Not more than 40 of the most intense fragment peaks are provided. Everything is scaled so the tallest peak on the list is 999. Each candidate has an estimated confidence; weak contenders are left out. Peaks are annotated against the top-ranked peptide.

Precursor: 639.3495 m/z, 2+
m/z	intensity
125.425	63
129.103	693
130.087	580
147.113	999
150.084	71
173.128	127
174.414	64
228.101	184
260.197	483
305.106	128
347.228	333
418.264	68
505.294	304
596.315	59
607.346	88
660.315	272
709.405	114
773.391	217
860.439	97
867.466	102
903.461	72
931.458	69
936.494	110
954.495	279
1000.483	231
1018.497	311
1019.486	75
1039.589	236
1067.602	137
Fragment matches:
129.103,y1-H2O
130.087,y1-NH3
147.113,y1
260.197,y2
347.228,y3
418.264,y4
505.294,y5
596.315,b5-CH4SO
607.346,precursor-CH4SO^2+
660.315,b5
773.391,b6
860.439,b7
867.466,b8-CH4SO
931.458,b8
954.495,b9-CH4SO
1000.483,b9-H2O
1018.497,b9
Candidate: M(+15.99)RENLISASLK
ID confidence: confident
Mods: oxidation on M1 | Theoretical neutral mass: 1276.6809 Da | Precursor mass error: +2.8 ppm | Matched intensity: 79% | Precursor neutral mass: 1276.684 Da

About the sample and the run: Species sampled: Sordaria macrospora. Sample conditions: genotype: wild type; medium: SWG medium. Proteins were digested with trypsin. The mass spectrometer used was Q Exactive HF, with HCD as the fragmentation method.